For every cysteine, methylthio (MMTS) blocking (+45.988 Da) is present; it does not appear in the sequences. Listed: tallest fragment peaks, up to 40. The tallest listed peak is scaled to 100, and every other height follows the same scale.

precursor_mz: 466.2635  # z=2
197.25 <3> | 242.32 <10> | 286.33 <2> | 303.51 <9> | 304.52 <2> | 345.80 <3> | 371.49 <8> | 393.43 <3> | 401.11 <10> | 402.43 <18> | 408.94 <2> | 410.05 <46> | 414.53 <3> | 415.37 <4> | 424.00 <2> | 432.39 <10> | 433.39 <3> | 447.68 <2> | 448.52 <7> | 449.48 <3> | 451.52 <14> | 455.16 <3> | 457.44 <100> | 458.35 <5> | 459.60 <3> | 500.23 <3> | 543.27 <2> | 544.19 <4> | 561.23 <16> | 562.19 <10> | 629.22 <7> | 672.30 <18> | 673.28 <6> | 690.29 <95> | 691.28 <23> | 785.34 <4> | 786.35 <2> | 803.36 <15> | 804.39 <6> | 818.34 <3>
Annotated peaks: 432.39 (y3 +ERK); 561.23 (y4 +E); 690.29 (y5 +E); 345.80 (y5^2+); 818.34 (y6 +K); 410.05 (y6^2+); 242.32 (b2 +IK); 500.23 (b4 +EE); 629.22 (b5 +E); 785.34 (b6 +R); 543.27 (y4-H2O); 544.19 (y4-NH3); 672.30 (y5-H2O); 457.44 (prec-H2O^2+); 433.39 (y3 13C); 691.28 (y5 13C); 786.35 (b6 13C)
Peptide call: IKEEERK (confidence 98%)
Modifications: none | Calculated mass: 930.5134 Da | Precursor mass error: -1.1 ppm | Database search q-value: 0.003 | Source protein: Stress-induced-phosphoprotein 1 (BEMITA_LOCUS11563, A0A9P0CD75) | Position in protein: 362-368 | Taxon: Bemisia tabaci | Residues the ladder does not order: none

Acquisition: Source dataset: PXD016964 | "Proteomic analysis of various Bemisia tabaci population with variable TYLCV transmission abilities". Organism(s): Bemisia tabaci. Sample conditions: material: whole adult insects; medium: cotton seedlings. The protein sample was treated with trypsin for digestion. Measured on LTQ Orbitrap Velos. Expect fragment mass errors of up to 0.5 m/z.